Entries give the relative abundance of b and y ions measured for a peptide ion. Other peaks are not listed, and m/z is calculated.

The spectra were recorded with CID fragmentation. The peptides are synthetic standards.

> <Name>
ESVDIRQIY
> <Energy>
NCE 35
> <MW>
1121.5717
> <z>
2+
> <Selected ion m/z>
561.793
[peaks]
MZ 182.081 INT 4250 y1
MZ 217.082 INT 500 b2
MZ 295.165 INT 1125 y2
MZ 316.150 INT 250 b3
MZ 414.714 INT 1374 b7 2+
MZ 423.224 INT 500 y3
MZ 431.177 INT 1000 b4
MZ 453.756 INT 1750 y7 2+
MZ 471.256 INT 9999 b8 2+
MZ 497.272 INT 125 y8 2+
MZ 544.261 INT 1875 b5
MZ 579.325 INT 9374 y4
MZ 692.409 INT 2749 y5
MZ 700.362 INT 625 b6
MZ 807.436 INT 4375 y6
MZ 828.421 INT 1999 b7
MZ 906.504 INT 1625 y7
MZ 941.505 INT 4875 b8

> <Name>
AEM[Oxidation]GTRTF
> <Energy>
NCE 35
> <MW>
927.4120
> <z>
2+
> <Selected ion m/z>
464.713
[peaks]
MZ 166.086 INT 900 y1
MZ 201.087 INT 2400 b2
MZ 267.134 INT 1600 y2
MZ 331.650 INT 300 b6 2+
MZ 348.122 INT 1500 b3
MZ 364.673 INT 9999 y6 2+
MZ 382.174 INT 1800 b7 2+
MZ 405.144 INT 400 b4
MZ 423.235 INT 2300 y3
MZ 429.195 INT 1400 y7 2+
MZ 506.192 INT 700 b5
MZ 524.283 INT 1000 y4
MZ 581.304 INT 7299 y5
MZ 662.293 INT 2099 b6
MZ 728.340 INT 6801 y6
MZ 763.340 INT 1500 b7

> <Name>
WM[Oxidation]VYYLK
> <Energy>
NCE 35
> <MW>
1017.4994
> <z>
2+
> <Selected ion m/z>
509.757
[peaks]
MZ 260.197 INT 909 y2
MZ 334.122 INT 3332 b2
MZ 423.260 INT 1212 y3
MZ 433.190 INT 1515 b3
MZ 586.324 INT 3029 y4
MZ 596.254 INT 303 b4
MZ 685.392 INT 9999 y5
MZ 759.317 INT 606 b5
MZ 832.427 INT 2424 y6
MZ 872.401 INT 1212 b6

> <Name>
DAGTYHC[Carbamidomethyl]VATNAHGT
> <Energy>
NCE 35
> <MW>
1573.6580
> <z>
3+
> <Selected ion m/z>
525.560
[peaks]
MZ 187.071 INT 1700 b2
MZ 244.093 INT 300 b3
MZ 300.640 INT 500 y6 2+
MZ 314.146 INT 200 y3
MZ 336.159 INT 300 y7 2+
MZ 345.140 INT 1100 b4
MZ 385.183 INT 400 y4
MZ 385.693 INT 200 y8 2+
MZ 452.685 INT 1200 b8 2+
MZ 465.709 INT 500 y9 2+
MZ 488.203 INT 2900 b9 2+
MZ 499.226 INT 1300 y5
MZ 508.204 INT 1899 b5
MZ 534.238 INT 400 y10 2+
MZ 538.727 INT 300 b10 2+
MZ 595.748 INT 400 b11 2+
MZ 600.274 INT 2700 y6
MZ 615.770 INT 5698 y11 2+
MZ 631.267 INT 100 b12 2+
MZ 645.263 INT 100 b6
MZ 666.294 INT 2300 y12 2+
MZ 671.311 INT 2099 y7
MZ 694.804 INT 9999 y13 2+
MZ 699.796 INT 100 b13 2+
MZ 728.307 INT 400 b14 2+
MZ 904.362 INT 300 b8
MZ 975.399 INT 200 b9

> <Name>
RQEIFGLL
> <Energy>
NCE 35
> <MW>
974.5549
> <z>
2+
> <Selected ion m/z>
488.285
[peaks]
MZ 245.186 INT 200 y2
MZ 302.207 INT 300 y3
MZ 366.195 INT 200 b6 2+
MZ 414.210 INT 1000 b3
MZ 422.737 INT 9999 b7 2+
MZ 449.276 INT 800 y4
MZ 527.294 INT 900 b4
MZ 674.362 INT 800 b5
MZ 731.383 INT 800 b6
MZ 844.468 INT 3100 b7

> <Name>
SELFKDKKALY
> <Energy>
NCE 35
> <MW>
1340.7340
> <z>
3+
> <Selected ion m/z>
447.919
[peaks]
MZ 182.081 INT 800 y1
MZ 217.082 INT 2099 b2
MZ 295.165 INT 100 y2
MZ 303.168 INT 600 b5 2+
MZ 311.700 INT 800 y5 2+
MZ 330.166 INT 200 b3
MZ 360.682 INT 100 b6 2+
MZ 366.202 INT 300 y3
MZ 369.213 INT 200 y6 2+
MZ 424.729 INT 200 b7 2+
MZ 433.261 INT 700 y7 2+
MZ 494.297 INT 100 y4
MZ 506.795 INT 2900 y8 2+
MZ 524.295 INT 100 b9 2+
MZ 563.337 INT 9999 y9 2+
MZ 580.837 INT 2800 b10 2+
MZ 622.392 INT 200 y5
MZ 627.858 INT 1200 y10 2+
MZ 720.356 INT 400 b6
MZ 737.419 INT 200 y6

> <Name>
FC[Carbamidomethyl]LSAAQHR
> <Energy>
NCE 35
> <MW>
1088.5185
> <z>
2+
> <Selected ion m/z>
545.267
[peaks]
MZ 175.119 INT 500 y1
MZ 256.140 INT 100 y4 2+
MZ 291.659 INT 200 y5 2+
MZ 308.106 INT 4799 b2
MZ 312.178 INT 1300 y2
MZ 391.717 INT 1000 y7 2+
MZ 421.190 INT 1300 b3
MZ 440.236 INT 1600 y3
MZ 458.211 INT 300 b8 2+
MZ 471.732 INT 3000 y8 2+
MZ 508.222 INT 900 b4
MZ 511.274 INT 3200 y4
MZ 579.260 INT 300 b5
MZ 582.311 INT 2700 y5
MZ 650.297 INT 200 b6
MZ 669.343 INT 8197 y6
MZ 778.355 INT 300 b7
MZ 782.427 INT 9999 y7
MZ 915.414 INT 800 b8
MZ 942.457 INT 200 y8

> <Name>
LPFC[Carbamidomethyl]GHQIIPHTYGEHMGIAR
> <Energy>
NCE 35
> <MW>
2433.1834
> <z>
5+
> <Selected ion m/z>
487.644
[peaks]
MZ 175.119 INT 2856 y1
MZ 211.144 INT 2856 b2
MZ 228.792 INT 1428 y6 3+
MZ 274.155 INT 2856 y5 2+
MZ 342.684 INT 1428 y6 2+
MZ 356.665 INT 2856 b6 2+
MZ 378.850 INT 2856 y10 3+
MZ 416.262 INT 8568 y4
MZ 420.695 INT 2856 b7 2+
MZ 434.225 INT 5712 b11 3+
MZ 435.716 INT 2856 y8 2+
MZ 456.887 INT 5712 y12 3+
MZ 467.908 INT 5712 b12 3+
MZ 477.237 INT 2856 b8 2+
MZ 517.248 INT 2856 y9 2+
MZ 518.243 INT 1428 b4
MZ 532.277 INT 1428 y14 3+
MZ 547.302 INT 4284 y5
MZ 567.772 INT 9999 y10 2+
MZ 584.284 INT 1428 b15 3+
MZ 620.649 INT 2856 y16 3+
MZ 629.970 INT 9999 b16 3+
MZ 636.301 INT 1428 y11 2+
MZ 639.656 INT 2856 y17 3+
MZ 650.835 INT 2856 b11 2+
MZ 684.828 INT 8568 y12 2+
MZ 693.000 INT 4284 y18 3+
MZ 875.922 INT 2856 b15 2+

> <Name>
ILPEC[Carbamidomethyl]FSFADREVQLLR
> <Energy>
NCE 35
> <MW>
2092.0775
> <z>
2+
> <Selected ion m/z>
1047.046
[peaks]
MZ 401.287 INT 400 y3
MZ 529.346 INT 800 y4
MZ 613.301 INT 200 b5
MZ 623.849 INT 300 y10 2+
MZ 628.414 INT 3300 y5
MZ 667.365 INT 600 y11 2+
MZ 668.821 INT 200 b11 2+
MZ 733.343 INT 900 b12 2+
MZ 740.899 INT 1300 y12 2+
MZ 757.457 INT 4499 y6
MZ 760.370 INT 400 b6
MZ 782.877 INT 300 b13 2+
MZ 820.914 INT 8700 y13 2+
MZ 846.906 INT 700 b14 2+
MZ 847.402 INT 700 b7
MZ 885.436 INT 400 y14 2+
MZ 903.448 INT 1100 b15 2+
MZ 913.558 INT 9999 y7
MZ 933.962 INT 8700 y15 2+
MZ 959.990 INT 200 b16 2+
MZ 990.504 INT 1200 y16 2+
MZ 994.470 INT 700 b8
MZ 1028.585 INT 500 y8
MZ 1065.507 INT 400 b9
MZ 1099.622 INT 200 y9
MZ 1180.534 INT 1700 b10
MZ 1246.690 INT 200 y10
MZ 1333.722 INT 200 y11
MZ 1336.635 INT 700 b11
MZ 1465.678 INT 1700 b12
MZ 1564.746 INT 500 b13
MZ 1692.805 INT 800 b14
MZ 1805.889 INT 400 b15
MZ 1918.973 INT 1800 b16

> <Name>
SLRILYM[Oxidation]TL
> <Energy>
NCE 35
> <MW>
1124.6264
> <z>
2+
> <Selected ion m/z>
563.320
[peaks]
MZ 201.123 INT 100 b2
MZ 233.150 INT 3300 y2
MZ 357.224 INT 1800 b3
MZ 380.185 INT 2300 y3
MZ 447.249 INT 1100 b7 2+
MZ 470.309 INT 1000 b4
MZ 497.773 INT 9599 b8 2+
MZ 543.248 INT 5800 y4
MZ 583.393 INT 9999 b5
MZ 656.332 INT 500 y5
MZ 746.456 INT 4899 b6
MZ 769.416 INT 1300 y6
MZ 893.491 INT 7001 b7
MZ 925.518 INT 600 y7
MZ 994.539 INT 1200 b8

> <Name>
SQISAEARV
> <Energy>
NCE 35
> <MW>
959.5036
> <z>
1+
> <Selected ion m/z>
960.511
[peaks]
MZ 274.187 INT 200 y2
MZ 329.182 INT 500 b3
MZ 345.224 INT 7201 y3
MZ 416.214 INT 400 b4
MZ 474.267 INT 400 y4
MZ 487.251 INT 700 b5
MZ 545.304 INT 700 y5
MZ 616.294 INT 1700 b6
MZ 632.336 INT 1200 y6
MZ 687.331 INT 1600 b7
MZ 745.420 INT 1300 y7
MZ 843.432 INT 9999 b8
MZ 873.479 INT 500 y8